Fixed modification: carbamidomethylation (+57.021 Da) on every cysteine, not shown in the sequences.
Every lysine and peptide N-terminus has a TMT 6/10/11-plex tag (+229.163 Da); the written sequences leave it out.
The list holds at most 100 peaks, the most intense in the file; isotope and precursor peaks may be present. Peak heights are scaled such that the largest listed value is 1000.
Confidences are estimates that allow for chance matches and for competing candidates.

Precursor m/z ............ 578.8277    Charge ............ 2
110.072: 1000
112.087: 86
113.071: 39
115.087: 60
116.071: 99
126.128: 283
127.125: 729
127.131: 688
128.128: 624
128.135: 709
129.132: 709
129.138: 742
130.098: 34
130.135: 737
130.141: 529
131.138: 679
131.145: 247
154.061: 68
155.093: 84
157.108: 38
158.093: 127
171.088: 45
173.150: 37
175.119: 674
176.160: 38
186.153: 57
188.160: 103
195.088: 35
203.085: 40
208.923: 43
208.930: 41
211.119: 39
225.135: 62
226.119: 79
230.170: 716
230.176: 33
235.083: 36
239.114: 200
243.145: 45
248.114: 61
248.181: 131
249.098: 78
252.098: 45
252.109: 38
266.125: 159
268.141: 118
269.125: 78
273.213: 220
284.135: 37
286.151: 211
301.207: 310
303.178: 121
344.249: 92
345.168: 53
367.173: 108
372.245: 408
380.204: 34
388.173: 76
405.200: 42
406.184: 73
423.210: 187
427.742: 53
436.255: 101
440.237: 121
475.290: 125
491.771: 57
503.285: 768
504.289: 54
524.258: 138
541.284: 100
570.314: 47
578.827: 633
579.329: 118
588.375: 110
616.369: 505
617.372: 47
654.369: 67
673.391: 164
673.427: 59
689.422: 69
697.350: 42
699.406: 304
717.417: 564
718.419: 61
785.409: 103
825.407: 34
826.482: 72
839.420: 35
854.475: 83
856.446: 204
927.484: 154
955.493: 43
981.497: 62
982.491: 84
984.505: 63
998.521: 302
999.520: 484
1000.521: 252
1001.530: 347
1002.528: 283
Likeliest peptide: AAMITHQR (0.99)
Modifications: only the fixed ones
Elemental formula: C46[13C]4H86N15[15N]O13S
Calculated monoisotopic mass: 1155.6386 Da
Precursor error: +2.0 ppm
Intensity explained: 78%
Backbone bonds with an ion: 7 of 7
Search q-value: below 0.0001
Species: Homo sapiens
Order not fixed by the main ion series: none
Matched peaks:
H immonium: 110.072
R-NH3 immonium: 112.087
tag reporter: 126.128
tag reporter: 127.125
tag reporter: 127.131
tag reporter: 128.128
tag reporter: 128.135
tag reporter: 129.132
tag reporter: 129.138
tag reporter: 130.135
tag reporter: 130.141
tag reporter: 131.138
tag reporter: 131.145
y(1)-H2O+: 157.108
y(1)-NH3+: 158.093
y(1)+: 175.119
internal AM: 203.085
internal TH-CO: 211.119
intact tag: 230.170
internal TH: 239.114
internal HQ: 266.125
a(1)+: 273.213
y(2)-NH3+: 286.151
b(1)+: 301.207
y(2)+: 303.178
a(2)+: 344.249
internal THQ: 367.173
b(2)+: 372.245
y(3)-NH3+: 423.210
b(6)++: 427.742
y(3)+: 440.237
a(3)+: 475.290
b(7)++: 491.771
b(3)+: 503.285
b(3)+ isotope: 504.289
y(4)-NH3+: 524.258
y(4)+: 541.284
precursor-NH3++: 570.314
precursor++: 578.827
precursor++ isotope: 579.329
a(4)+: 588.375
b(4)+: 616.369
b(4)+ isotope: 617.372
y(5)+: 654.369
a(5)+: 689.422
b(5)-H2O+: 699.406
b(5)+: 717.417
b(5)+ isotope: 718.419
y(6)+: 785.409
a(6)+: 826.482
y(7)-NH3+: 839.420
b(6)+: 854.475
y(7)+: 856.446

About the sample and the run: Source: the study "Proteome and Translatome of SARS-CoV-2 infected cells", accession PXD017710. This sample is of Homo sapiens origin. Proteolytic enzyme: trypsin. MS instrument: Q Exactive HF | fragmentation: HCD.